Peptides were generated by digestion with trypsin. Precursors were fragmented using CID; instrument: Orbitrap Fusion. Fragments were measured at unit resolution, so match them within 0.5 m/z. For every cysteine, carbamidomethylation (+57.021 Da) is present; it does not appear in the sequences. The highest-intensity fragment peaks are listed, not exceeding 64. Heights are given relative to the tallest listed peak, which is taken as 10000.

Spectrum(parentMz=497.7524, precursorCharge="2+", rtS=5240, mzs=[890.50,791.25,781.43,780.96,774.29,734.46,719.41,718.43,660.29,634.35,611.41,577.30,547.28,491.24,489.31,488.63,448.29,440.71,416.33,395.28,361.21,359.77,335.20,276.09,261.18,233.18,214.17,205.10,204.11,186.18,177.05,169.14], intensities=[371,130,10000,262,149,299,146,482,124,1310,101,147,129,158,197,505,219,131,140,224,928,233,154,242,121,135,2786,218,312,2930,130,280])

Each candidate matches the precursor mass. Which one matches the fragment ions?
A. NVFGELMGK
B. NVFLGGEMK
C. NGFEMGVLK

Candidate A.

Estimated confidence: very strong, 99%
Fragment annotation:
204.11  y2
335.20  y3
448.29  y4
634.35  y6
781.43  y7
214.17  b2
361.21  b3
547.28  b5
186.18  a2 or y2-H2O
488.63  prec-H2O++